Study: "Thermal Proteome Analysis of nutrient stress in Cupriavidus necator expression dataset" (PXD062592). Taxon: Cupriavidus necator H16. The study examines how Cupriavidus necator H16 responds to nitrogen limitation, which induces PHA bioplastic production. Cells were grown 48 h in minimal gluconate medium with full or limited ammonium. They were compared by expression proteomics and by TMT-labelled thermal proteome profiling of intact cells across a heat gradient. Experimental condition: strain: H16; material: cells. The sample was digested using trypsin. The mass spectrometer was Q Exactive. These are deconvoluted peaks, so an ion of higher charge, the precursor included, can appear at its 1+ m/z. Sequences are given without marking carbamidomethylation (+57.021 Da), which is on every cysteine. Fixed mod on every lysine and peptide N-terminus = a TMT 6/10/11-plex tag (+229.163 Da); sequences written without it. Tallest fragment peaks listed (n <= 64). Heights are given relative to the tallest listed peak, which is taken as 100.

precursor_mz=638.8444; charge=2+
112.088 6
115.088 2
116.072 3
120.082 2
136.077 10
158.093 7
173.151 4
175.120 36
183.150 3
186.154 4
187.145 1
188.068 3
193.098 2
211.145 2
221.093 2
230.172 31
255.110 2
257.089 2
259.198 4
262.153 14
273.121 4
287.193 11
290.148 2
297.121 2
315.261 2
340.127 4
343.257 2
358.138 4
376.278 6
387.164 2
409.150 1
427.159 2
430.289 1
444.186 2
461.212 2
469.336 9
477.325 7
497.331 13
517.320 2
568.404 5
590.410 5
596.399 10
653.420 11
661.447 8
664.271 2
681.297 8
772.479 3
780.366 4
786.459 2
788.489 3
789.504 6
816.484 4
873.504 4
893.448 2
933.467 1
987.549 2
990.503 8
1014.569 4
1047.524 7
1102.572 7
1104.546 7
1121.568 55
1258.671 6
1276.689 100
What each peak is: y1 +R 175.120; y2 +D 290.148; y4 +GN 461.212; y6 +GY 681.297; y7 +V 780.366; y8 +L 893.448; y9 +P 990.503; b1 +G 287.193; b3 +PL 497.331; b4 +V 596.399; b5 +G 653.420; b6 +Y 816.484; b7 +G 873.504; b8 +N 987.549; b9 +D 1102.572; y1-NH3 158.093; y2-NH3 273.121; y3-NH3 387.164; y4-NH3 444.186; y6-NH3 664.271; a1 259.198; a3 469.336; a4 568.404; a6 788.489; precursor 1276.689; imm. R-NH3 112.088; imm. Y 136.077; cleaved tag 230.172
Matches:
1. GPLVGYGNDR (99%)
Calculated monoisotopic mass: 1275.6774 Da
Error: -2.5 ppm
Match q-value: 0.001